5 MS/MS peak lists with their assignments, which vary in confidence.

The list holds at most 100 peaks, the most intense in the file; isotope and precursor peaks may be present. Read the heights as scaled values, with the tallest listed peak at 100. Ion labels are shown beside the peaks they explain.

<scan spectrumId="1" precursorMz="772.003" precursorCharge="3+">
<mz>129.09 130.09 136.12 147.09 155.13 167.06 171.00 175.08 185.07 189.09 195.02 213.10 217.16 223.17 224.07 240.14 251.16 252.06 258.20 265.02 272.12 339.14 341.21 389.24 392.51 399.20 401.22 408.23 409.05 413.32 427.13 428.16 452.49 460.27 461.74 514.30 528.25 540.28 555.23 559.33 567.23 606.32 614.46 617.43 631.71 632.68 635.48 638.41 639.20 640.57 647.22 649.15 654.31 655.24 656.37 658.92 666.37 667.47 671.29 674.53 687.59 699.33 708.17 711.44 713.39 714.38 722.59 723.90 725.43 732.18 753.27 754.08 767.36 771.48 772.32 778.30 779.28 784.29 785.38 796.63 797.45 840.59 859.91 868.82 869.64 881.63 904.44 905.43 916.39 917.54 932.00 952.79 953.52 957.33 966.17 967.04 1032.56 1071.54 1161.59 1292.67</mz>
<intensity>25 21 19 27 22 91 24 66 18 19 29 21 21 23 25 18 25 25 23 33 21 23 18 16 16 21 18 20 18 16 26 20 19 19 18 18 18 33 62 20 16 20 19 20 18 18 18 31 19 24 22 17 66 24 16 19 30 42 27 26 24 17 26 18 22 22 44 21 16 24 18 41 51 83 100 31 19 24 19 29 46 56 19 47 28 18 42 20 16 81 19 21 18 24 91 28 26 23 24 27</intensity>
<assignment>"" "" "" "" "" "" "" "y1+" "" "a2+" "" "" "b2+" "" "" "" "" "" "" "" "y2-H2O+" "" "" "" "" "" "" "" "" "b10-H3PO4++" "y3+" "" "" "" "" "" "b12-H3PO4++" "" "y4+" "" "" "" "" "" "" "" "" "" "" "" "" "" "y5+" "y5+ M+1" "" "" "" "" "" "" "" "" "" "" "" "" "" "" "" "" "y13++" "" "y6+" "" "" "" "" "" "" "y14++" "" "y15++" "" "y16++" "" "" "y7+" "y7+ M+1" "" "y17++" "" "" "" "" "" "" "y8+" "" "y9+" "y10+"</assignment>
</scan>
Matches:
1. SEPS[Phospho]PGSSGGVMEQHLVQHDR - 0.90
PTMs: phosphorylation on S4
Elemental formula: C91H145N30O37PS
Share of listed intensity explained: 27%
Taxon: Mus musculus

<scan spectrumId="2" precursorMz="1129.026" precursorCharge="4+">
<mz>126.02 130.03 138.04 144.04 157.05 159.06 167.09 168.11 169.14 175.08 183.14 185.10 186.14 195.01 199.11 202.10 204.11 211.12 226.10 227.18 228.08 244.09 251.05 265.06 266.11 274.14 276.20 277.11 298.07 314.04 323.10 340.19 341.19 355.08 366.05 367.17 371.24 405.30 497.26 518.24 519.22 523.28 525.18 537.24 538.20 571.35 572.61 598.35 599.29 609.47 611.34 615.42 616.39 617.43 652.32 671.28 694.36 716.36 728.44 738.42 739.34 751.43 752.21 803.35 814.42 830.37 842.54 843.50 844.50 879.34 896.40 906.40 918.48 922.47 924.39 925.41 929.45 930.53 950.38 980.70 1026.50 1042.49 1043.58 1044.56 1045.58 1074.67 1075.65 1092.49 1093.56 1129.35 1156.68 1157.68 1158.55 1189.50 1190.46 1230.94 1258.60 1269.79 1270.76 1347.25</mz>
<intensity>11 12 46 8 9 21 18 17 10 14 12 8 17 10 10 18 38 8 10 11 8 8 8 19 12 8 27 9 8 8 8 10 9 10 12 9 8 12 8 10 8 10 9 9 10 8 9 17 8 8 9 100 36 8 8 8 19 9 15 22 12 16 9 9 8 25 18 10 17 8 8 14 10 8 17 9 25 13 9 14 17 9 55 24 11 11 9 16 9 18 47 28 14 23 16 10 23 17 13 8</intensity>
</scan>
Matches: no peptide assigned

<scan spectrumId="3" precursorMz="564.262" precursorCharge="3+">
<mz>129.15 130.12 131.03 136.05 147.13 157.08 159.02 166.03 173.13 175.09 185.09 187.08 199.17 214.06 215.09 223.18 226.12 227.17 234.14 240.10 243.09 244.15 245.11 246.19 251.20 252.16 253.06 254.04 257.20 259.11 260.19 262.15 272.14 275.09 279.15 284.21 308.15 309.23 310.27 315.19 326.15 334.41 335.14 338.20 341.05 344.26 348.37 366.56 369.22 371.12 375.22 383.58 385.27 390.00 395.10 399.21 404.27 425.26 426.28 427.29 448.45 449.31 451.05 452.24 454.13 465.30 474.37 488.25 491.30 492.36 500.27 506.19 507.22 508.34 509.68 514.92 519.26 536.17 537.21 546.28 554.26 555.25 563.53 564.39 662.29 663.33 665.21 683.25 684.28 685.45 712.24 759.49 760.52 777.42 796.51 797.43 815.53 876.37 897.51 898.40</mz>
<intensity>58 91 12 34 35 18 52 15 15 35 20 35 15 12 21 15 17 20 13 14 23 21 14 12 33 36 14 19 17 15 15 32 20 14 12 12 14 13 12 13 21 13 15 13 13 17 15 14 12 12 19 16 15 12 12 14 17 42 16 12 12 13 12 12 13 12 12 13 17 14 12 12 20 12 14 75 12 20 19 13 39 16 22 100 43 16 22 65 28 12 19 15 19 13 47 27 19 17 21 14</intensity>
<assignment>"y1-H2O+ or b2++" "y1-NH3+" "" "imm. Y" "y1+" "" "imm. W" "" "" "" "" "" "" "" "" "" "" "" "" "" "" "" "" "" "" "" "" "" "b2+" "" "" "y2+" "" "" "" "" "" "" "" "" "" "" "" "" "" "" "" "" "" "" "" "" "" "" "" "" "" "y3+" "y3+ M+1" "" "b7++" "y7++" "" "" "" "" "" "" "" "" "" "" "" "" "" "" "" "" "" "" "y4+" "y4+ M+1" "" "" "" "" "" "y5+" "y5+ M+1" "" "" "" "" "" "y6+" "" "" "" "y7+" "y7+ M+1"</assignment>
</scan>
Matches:
1. KKS[Phospho]PSWTIEEYDK - 0.65
2. KKSPS[Phospho]WTIEEYDK - 0.30
These differ only in where the modification sits.
Taxon: Mus musculus

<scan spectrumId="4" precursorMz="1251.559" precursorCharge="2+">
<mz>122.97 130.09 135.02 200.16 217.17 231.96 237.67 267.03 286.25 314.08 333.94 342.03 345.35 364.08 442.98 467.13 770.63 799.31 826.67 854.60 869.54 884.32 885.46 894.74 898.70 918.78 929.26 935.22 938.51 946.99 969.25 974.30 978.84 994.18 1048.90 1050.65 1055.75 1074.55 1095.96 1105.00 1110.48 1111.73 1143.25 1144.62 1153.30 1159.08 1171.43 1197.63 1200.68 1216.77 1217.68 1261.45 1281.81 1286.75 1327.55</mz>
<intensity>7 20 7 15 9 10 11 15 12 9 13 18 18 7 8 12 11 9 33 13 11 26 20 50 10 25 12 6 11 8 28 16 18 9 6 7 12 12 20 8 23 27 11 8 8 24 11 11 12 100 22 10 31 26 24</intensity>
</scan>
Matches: no peptide assigned

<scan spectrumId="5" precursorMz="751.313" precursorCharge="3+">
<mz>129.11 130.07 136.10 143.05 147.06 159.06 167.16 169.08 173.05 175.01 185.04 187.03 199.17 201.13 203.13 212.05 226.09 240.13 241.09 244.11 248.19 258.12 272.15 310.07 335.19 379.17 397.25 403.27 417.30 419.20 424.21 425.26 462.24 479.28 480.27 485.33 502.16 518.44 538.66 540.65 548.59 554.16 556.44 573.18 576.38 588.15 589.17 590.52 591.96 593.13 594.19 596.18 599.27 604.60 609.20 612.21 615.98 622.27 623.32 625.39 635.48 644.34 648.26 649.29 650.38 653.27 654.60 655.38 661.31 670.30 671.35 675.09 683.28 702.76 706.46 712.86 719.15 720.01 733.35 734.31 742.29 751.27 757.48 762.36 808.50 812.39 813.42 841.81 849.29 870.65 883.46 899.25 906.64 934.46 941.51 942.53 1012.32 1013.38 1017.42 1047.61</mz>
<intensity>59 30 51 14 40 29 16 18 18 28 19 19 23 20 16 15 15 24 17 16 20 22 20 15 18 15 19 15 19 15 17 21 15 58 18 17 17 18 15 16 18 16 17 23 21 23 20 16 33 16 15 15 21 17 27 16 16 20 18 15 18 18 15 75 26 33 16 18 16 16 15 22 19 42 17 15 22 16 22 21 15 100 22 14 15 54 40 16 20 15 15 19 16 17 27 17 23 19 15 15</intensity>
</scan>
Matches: unassigned

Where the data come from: The sample was taken from Mus musculus. Mass spectrometer used: Orbitrap Fusion Lumos. Fragments were measured at unit resolution, so match them within 0.5 m/z.